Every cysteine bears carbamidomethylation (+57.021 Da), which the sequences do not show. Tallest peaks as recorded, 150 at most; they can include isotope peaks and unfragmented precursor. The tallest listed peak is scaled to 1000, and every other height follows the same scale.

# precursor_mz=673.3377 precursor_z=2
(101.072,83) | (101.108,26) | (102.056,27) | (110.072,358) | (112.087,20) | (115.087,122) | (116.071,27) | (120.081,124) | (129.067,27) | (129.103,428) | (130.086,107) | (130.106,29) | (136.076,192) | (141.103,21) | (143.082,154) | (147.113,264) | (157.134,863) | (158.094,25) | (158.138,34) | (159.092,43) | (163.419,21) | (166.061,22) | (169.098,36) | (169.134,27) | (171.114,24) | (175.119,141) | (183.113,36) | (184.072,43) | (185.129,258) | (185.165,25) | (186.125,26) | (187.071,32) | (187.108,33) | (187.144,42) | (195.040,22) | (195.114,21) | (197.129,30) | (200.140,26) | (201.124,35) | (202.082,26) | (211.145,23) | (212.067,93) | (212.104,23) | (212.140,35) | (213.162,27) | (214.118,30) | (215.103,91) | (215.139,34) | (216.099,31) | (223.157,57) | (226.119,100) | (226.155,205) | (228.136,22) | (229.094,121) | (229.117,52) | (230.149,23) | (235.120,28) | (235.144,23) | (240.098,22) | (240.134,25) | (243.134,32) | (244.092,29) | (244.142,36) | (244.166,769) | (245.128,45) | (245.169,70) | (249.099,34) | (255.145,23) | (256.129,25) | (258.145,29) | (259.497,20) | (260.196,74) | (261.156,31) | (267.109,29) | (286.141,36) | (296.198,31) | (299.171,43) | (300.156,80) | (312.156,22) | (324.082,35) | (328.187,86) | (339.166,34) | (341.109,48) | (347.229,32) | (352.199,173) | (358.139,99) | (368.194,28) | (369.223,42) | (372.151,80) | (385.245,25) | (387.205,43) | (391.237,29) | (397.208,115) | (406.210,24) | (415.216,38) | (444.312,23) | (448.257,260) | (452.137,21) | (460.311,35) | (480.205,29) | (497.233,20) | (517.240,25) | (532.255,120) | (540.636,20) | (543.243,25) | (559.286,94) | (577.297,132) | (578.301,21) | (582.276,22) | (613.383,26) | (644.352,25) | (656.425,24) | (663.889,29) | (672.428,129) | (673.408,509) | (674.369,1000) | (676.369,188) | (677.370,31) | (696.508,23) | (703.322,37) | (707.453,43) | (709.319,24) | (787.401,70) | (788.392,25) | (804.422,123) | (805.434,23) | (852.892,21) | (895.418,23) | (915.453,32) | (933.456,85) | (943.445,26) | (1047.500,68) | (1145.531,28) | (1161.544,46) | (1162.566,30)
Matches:
#1 AINNEQVEGFPK: 99%
Modified residues: none
Formula: C59H92N16O20
Calculated monoisotopic mass: 1344.6674 Da
Cleavages seen: 10 of 11
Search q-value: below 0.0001
Protein's organism: Neurospora crassa
Observed mass: 1344.661 Da
Identified fragments: 101.072 -> Q immonium, 101.108 -> K immonium, 102.056 -> E immonium, 120.081 -> F immonium, 129.103 -> y1-H2O, 130.086 -> y1-NH3, 130.106 -> y1-H2O+i, 147.113 -> y1, 157.134 -> a2, 158.138 -> a2+i, 185.129 -> b2, 187.071 -> int. EG, 200.140 -> int. IN-CO, 201.124 -> int. VE-CO, 216.099 -> int. NE-CO, 226.155 -> y2-H2O, 228.136 -> int. IN, 229.094 -> int. NN, 229.117 -> int. VE, 244.092 -> int. NE, 244.166 -> y2, 245.128 -> int. FP, 245.169 -> y2+i, 286.141 -> int. VEG, 299.171 -> b3, 372.151 -> int. NEQ, 391.237 -> y3, 448.257 -> y4, 559.286 -> y5-H2O, 577.297 -> y5, 578.301 -> y5+i, 676.369 -> y6, 677.370 -> y6+i, 787.401 -> y7-NH3, 804.422 -> y7, 915.453 -> y8-H2O, 933.456 -> y8, 1047.500 -> y9, 1161.544 -> y10

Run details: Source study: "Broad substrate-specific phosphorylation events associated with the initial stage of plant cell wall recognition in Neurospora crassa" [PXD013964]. Species of origin: Neurospora crassa. Experimental condition: strain: FGSC 2489; genotype: wild type; medium: Vogel's salts, pre-grown on 2% sucrose; treatment: cellobiose; dose: 0.5%; time: 2 minute. The peptides result from digestion with trypsin. The mass spectrometer was Q Exactive.